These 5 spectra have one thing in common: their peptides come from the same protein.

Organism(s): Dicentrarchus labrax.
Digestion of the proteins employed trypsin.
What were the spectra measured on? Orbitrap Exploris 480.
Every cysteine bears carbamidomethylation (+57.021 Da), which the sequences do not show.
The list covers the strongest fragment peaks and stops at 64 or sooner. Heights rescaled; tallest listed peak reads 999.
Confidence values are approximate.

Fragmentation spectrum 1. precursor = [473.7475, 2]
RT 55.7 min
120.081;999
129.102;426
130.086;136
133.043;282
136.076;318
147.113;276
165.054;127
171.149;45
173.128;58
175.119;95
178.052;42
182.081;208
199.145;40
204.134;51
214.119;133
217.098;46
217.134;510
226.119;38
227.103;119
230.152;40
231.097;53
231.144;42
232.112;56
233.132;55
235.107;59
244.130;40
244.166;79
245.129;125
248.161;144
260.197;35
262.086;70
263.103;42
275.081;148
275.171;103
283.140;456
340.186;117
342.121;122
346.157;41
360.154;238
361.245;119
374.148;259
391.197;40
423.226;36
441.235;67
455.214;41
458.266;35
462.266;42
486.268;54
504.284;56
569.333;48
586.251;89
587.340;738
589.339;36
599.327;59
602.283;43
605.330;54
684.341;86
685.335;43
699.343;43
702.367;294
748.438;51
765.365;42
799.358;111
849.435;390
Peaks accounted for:
147.113,y1 +K
248.161,y2 +T
361.245,y3 +L
587.340,y5 +PE
702.367,y6 +D
849.435,y7 +F
245.129,b2 +PF
360.154,b3 +D
586.251,b5 +PE
129.102,y1-H2O
130.086,y1-NH3
230.152,y2-H2O
569.333,y5-H2O
685.335,y6-NH3
217.134,a2
227.103,int PE
235.107,int FD-CO
263.103,int FD
340.186,int PEL
441.235,int PELT
455.214,int DPEL
120.081,F immonium
Possible identities:
- PFDPELTK (very high)

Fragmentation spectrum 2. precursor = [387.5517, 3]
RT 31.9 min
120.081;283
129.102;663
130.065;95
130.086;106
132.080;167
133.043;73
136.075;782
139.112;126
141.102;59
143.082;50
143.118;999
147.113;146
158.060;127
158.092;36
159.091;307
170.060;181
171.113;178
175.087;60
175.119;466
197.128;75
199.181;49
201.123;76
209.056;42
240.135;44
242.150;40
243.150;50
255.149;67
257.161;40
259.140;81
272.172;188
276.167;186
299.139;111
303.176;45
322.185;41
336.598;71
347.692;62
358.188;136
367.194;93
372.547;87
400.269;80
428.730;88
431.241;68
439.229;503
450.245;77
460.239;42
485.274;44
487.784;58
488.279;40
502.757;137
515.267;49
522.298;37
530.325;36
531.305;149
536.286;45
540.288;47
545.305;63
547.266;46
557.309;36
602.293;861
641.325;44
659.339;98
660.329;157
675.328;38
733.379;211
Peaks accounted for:
175.119,y1 +R
272.172,y2 +P
400.269,y3 +K
531.305,y4 +M
733.379,y5 +W[Oxidation]
367.194,y5 2+
431.241,y6 2+ +K
487.784,y7 2+ +L
158.092,y1-NH3
159.091,W immonium
Possible identities:
- WLKW[Oxidation]MKPR (high)
- WLKWM[Oxidation]KPR (very low)
Same sequence; the site is what is uncertain.

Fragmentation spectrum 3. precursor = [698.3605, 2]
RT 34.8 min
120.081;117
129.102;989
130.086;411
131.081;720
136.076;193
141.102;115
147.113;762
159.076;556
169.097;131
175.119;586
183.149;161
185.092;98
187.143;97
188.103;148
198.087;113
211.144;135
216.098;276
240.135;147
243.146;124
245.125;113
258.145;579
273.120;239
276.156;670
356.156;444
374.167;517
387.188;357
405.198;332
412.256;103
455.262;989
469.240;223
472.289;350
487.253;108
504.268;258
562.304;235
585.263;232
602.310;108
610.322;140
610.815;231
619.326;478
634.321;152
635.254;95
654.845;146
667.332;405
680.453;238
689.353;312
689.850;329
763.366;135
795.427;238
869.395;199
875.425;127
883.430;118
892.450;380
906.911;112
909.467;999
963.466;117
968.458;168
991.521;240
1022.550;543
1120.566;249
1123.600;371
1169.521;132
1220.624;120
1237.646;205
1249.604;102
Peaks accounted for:
147.113,y1 +K
276.156,y2 +E
405.198,y3 +E
504.268,y4 +V
667.332,y5 +Y
795.427,y6 +K
909.467,y7 +N
1022.550,y8 +I
1123.600,y9 +T
562.304,y9 2+
1237.646,y10 +N
619.326,y10 2+
654.845,y11 2+ +A
159.076,b2 +SA
273.120,b3 +N
374.167,b4 +T
487.253,b5 +I
892.450,b8 +NKY
991.521,b9 +V
1120.566,b10 +E
1249.604,b11 +E
129.102,y1-H2O
130.086,y1-NH3
258.145,y2-H2O
387.188,y3-H2O
1220.624,y10-NH3
610.322,y10-H2O 2+
610.815,y10-NH3 2+
356.156,b4-H2O
469.240,b5-H2O
875.425,b8-NH3
131.081,a2
245.125,a3
689.353,precursor-H2O 2+
689.850,precursor-NH3 2+
188.103,int NT-CO
198.087,int NT-H2O
216.098,int NT
243.146,int NK
136.076,Y immonium
Possible identities:
- SANTINKYVEEK (very high)

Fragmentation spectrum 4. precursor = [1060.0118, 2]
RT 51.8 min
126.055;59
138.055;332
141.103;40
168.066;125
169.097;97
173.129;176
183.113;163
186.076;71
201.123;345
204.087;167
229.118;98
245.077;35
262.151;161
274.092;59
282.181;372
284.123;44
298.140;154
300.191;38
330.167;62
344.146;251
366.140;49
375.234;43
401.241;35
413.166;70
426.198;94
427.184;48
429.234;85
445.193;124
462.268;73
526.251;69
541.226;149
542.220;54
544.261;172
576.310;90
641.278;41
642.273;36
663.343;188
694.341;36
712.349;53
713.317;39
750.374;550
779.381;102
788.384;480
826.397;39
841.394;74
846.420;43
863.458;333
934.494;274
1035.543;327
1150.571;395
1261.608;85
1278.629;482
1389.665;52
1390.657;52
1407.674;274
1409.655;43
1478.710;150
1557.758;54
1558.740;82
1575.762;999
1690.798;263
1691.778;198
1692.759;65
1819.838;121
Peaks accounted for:
262.151,y2 +SR
375.234,y3 +I
462.268,y4 +S
576.310,y5 +N
663.343,y6 +S
750.374,y7 +S
863.458,y8 +L
934.494,y9 +A
1035.543,y10 +T
1150.571,y11 +D
1278.629,y12 +Q
1407.674,y13 +E
1478.710,y14 +A
1575.762,y15 +P
788.384,y15 2+
1690.798,y16 +D
1819.838,y17 +E
201.123,b2 +VT
300.191,b3 +V
429.234,b4 +E
544.261,b5 +D
712.349,b7 +PA
841.394,b8 +E
1261.608,y12-NH3
1389.665,y13-H2O
1390.657,y13-NH3
1557.758,y15-H2O
1558.740,y15-NH3
779.381,y15-H2O 2+
183.113,b2-H2O
282.181,b3-H2O
526.251,b5-H2O
694.341,b7-H2O
173.129,a2
401.241,a4
141.103,int PA-CO
169.097,int PA
229.118,int VE
245.077,int ED
284.123,int DPA
298.140,int PAE
330.167,int TVE
344.146,int VED
413.166,int EDPA
426.198,int PAEQ
445.193,int TVED
541.226,int PAEQD
642.273,int PAEQDT
Possible identities:
- VTVEDPAEQDTALSSNSISR (very high)

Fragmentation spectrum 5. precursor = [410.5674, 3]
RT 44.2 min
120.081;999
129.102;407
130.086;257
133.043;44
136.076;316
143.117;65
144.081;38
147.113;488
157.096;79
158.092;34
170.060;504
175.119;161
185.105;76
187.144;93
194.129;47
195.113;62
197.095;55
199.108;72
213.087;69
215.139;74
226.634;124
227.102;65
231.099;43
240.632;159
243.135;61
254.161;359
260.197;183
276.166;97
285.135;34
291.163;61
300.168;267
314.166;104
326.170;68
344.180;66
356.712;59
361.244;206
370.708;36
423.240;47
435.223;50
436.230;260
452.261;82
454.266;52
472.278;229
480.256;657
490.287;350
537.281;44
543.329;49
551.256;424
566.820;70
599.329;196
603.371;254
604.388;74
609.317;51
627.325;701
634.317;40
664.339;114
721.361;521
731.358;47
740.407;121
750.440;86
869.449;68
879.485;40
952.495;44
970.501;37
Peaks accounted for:
147.113,y1 +K
260.197,y2 +L
361.244,y3 +T
490.287,y4 +E
603.371,y5 +L
750.440,y6 +F
879.485,y7 +E
566.820,y9 2+ +RP
254.161,b2 +PR
480.256,b4 +PE
240.632,b4 2+
627.325,b5 +F
314.166,b5 2+
740.407,b6 +L
370.708,b6 2+
869.449,b7 +E
970.501,b8 +T
129.102,y1-H2O
130.086,y1-NH3
472.278,y4-H2O
609.317,b5-H2O
952.495,b8-H2O
452.261,a4
599.329,a5
187.144,int TL-CO
199.108,int PE-CO
213.087,int ET-H2O
215.139,int TL
227.102,int PE
231.099,int ET
243.135,int LE
326.170,int LET-H2O
344.180,int LET
120.081,F immonium
Possible identities:
- PRPEFLETLK (very high)

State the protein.
Thyroxine-binding globulin (LOC127375470, A0A8P4KNY5).

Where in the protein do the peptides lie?
VTVEDPAEQDTALSSNSISR (27-46), PRPEFLETLK (148-157), SANTINKYVEEK (175-186), PFDPELTK (219-226), WLKWMKPR (295-302).

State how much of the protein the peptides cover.
Residue count: 58 covered of 415 total (14%).